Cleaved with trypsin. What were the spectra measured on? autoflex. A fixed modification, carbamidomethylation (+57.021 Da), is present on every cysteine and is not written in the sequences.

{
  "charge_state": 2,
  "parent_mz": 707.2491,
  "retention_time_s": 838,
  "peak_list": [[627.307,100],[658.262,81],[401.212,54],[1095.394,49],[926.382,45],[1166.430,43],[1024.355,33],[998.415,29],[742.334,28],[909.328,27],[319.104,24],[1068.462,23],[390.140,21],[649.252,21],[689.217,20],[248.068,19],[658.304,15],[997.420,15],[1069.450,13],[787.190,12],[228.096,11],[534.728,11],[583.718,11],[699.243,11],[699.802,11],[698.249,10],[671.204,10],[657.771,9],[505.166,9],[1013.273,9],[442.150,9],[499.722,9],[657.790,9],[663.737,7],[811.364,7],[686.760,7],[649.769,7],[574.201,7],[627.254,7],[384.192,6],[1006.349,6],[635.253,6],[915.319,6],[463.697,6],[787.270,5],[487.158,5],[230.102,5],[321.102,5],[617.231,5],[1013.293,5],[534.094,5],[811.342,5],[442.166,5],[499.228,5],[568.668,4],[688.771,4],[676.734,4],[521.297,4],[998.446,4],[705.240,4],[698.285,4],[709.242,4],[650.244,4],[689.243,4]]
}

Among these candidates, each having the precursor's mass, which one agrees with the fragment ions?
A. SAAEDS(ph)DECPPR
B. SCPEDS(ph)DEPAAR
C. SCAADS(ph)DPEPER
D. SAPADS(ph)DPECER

Candidate C.

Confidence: 99%
Ion assignments:
627.307 → y5
658.262 → precursor-H3PO4++
401.212 → y3
1095.394 → y9
926.382 → y8-H3PO4
1166.430 → y10
1024.355 → y8
742.334 → y6
909.328 → y7
319.104 → b3
1068.462 → y10-H3PO4
390.140 → b4
689.217 → b7-H3PO4
248.068 → b2
997.420 → y9-H3PO4
787.190 → b7
534.728 → y10-H3PO4++
583.718 → y10++
698.249 → precursor-H2O++
505.166 → b5
663.737 → y11++
811.364 → y7-H3PO4
1006.349 → y8-H2O
915.319 → b9-H3PO4
463.697 → y8-H3PO4++
487.158 → b5-H2O
1013.293 → b9